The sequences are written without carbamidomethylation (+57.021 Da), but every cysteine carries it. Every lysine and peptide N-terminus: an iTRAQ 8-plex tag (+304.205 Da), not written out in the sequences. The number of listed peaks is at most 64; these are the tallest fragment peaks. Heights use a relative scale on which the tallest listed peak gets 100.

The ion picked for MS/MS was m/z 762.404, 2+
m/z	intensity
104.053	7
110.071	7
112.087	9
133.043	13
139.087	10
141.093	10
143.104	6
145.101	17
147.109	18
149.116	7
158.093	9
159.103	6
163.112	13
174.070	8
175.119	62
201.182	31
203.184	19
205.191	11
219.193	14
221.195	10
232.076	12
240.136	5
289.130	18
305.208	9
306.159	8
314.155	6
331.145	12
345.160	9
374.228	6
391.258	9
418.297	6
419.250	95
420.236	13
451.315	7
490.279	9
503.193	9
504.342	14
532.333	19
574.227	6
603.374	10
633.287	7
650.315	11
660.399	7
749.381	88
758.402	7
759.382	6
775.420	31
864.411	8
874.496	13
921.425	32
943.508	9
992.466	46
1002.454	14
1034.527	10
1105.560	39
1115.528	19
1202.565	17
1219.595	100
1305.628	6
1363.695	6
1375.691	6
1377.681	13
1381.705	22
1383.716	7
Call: NLAGDVCAIMR (near certain)
Mods: only the fixed ones
Calculated mass: 1522.7903 Da
Explained intensity: 56%
Backbone bonds with an ion: 10 of 10
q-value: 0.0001
Interpreted peaks:
Imm-M 104.053
Imm-R-17 112.087
Imm-C(cam) 133.043
y1-17 158.093
y1 175.119
int. CA 232.076
y2-17 289.130
y2 306.159
int. VCA 331.145
int. CAI 345.160
a1 391.258
b1 419.250
y4 490.279
a2 504.342
b2 532.333
b3 603.374
y5-17 633.287
y5 650.315
b4 660.399
y6 749.381
b5-17 758.402
b5 775.420
y7 864.411
b6 874.496
y8 921.425
y9 992.466
b7 1034.527
b8 1105.560

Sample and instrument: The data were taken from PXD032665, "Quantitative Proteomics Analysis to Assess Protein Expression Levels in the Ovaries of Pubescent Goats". Material from Capra hircus was analysed. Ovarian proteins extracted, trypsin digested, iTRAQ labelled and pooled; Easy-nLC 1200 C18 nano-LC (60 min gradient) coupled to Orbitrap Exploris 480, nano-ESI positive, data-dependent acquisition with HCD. Sample conditions: strain: Anhui white goat; material: ovary; itraq mix: prepubertal and pubertal ovaries. Protease: trypsin.